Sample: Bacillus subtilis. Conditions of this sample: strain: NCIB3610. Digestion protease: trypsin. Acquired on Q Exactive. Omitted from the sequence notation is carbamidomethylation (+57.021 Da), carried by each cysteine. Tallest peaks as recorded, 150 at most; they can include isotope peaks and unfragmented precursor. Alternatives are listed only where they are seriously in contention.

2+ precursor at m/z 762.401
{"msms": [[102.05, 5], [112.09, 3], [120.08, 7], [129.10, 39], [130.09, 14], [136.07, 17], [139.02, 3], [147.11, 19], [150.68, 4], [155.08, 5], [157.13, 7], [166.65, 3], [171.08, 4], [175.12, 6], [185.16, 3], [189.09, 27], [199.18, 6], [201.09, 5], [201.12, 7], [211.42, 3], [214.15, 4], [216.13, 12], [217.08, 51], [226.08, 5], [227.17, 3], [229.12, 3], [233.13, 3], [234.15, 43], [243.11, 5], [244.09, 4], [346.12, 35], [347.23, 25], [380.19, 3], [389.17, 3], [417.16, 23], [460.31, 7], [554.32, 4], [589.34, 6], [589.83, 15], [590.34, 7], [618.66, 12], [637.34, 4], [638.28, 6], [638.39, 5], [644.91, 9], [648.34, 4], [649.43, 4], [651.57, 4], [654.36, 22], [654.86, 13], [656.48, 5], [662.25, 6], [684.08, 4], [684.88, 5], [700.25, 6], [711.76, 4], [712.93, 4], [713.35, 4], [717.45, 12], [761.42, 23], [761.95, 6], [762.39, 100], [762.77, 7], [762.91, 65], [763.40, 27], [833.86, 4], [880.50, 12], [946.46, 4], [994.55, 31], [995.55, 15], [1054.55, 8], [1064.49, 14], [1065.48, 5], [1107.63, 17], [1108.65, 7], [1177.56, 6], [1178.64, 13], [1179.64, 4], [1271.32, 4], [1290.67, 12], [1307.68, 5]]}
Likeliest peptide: SEEALNYKEILSK (0.99)
PTMs: none; Formula: C67H110N16O24; Calculated mass: 1522.7879 Da; Matched intensity: 65%; Backbone bonds with an ion: 11 of 12; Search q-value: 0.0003; Protein: Pyruvate kinase (pyk, P80885); Organism: Bacillus subtilis; Order taken from the database: S1-E2
Ion assignments:
y1 147.11
y2 234.15
y3 347.23
y4 460.31
y5 589.34
y6 717.45
y7 880.50
y8 994.55
y9 1107.63
y9 2+ 554.32
y10 2+ 589.83
y11 1307.68
y11 2+ 654.36
b2 217.08
b3 346.12
b4 417.16
b9 1064.49
b10 1177.56
b11 1290.67
y1-H2O 129.10
y1-NH3 130.09
y2-H2O 216.13
a2 189.09
p 2+ 762.39
int. IL-CO 199.18
int. EA 201.09
int. LS 201.12
int. IL 227.17
E immonium 102.05
Y immonium 136.07
y10 2+ isotope 590.34
y11 2+ isotope 654.86
y8 isotope 995.55